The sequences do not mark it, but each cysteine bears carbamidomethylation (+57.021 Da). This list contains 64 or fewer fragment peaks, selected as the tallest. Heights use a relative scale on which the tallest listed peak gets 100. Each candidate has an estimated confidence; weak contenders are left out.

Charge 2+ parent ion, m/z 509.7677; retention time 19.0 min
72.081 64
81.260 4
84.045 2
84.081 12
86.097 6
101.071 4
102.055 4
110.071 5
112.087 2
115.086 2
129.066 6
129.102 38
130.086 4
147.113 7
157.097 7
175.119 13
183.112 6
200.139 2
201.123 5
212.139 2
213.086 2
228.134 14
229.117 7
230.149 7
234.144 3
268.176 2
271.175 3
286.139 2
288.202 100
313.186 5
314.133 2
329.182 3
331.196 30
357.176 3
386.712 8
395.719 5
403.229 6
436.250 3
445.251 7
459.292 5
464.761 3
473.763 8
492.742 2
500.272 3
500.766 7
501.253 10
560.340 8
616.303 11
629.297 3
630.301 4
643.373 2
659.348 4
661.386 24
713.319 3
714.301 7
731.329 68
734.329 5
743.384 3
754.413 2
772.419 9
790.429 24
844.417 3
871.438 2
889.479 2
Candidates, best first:
1. KRSEDDLR, probability 95%
Precursor mass error: +0.5 ppm
Share of listed intensity explained: 42%
Bonds covered: 4 of 7
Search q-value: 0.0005
Source protein: Desmoplakin (DSP, P15924)
Position in protein: 1627-1634
Species: Homo sapiens
Observed mass: 1017.521 Da
Order not fixed by the main ion series: K1-R2, S3-D5
What each peak is:
y2	288.202
b6	731.329
y1	175.119
immonium K-NH3	84.081
b5	616.303
p-NH3++	501.253
p-H2O++	500.766
b6-NH3	714.301
y3	403.229
immonium L/I	86.097
y6	734.329
immonium E	102.055
y2-NH3	271.175
b7	844.417
b6-H2O	713.319
immonium E-H2O	84.045
b2-NH3	268.176
immonium R-NH3	112.087

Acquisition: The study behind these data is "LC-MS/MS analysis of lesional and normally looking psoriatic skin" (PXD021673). The biological material was derived from Homo sapiens. Conditions of this sample: material: healthy skin; clinical group: healthy volunteer. The digestion used trypsin. Instrument: Q Exactive, HCD.